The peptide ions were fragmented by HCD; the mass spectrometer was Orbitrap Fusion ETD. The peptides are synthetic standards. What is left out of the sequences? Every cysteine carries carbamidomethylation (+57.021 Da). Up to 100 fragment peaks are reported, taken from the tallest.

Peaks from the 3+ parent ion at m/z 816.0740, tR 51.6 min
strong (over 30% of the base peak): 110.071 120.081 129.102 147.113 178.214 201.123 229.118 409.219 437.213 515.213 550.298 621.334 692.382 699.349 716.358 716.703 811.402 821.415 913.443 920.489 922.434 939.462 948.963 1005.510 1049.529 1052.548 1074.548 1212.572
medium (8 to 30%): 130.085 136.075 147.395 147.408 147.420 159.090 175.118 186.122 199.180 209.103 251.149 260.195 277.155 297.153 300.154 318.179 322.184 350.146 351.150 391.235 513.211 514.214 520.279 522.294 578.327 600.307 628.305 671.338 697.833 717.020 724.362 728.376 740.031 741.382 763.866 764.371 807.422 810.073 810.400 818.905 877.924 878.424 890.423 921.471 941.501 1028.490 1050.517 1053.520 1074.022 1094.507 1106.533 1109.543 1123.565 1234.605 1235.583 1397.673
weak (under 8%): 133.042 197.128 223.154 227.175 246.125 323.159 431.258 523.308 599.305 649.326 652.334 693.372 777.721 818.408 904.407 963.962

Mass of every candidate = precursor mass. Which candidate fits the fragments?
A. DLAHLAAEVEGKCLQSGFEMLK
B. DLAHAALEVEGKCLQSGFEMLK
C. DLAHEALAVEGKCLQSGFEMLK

A
Matched b and y fragment ions: 33 for A, 30 for B and 28 for C.

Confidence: secure
Ion assignments:
147.113  y1
260.195  y2
391.235  y3
520.279  y4
724.362  y6
811.402  y7
939.462  y8
1052.548  y9
1212.572  y10
1397.673  y12
699.349  y12++
763.866  y13++
877.924  y15++
913.443  y16++
948.963  y17++
1005.510  y18++
1074.022  y19++
716.358  y19+++
1109.543  y20++
740.031  y20+++
777.721  y21+++
229.118  b2
300.154  b3
437.213  b4
550.298  b5
621.334  b6
692.382  b7
821.415  b8
920.489  b9
1049.529  b10
1106.533  b11
697.833  b13++
818.408  b15++
890.423  b17++
963.962  b18++
1028.490  b19++
129.102  y1-H2O
130.085  y1-NH3
649.326  y5-H2O
922.434  y8-NH3
201.123  a2
409.219  a4
810.073  precursor-H2O+++
810.400  precursor-NH3+++
186.122  int. GK
209.103  int. AH
223.154  int. HL-CO
251.149  int. HL
322.184  int. LAH
110.071  immonium H
120.081  immonium F
133.042  immonium C(cam)
716.703  y19+++ isotope
818.905  b15++ isotope
878.424  y15++ isotope
1050.517  b10 isotope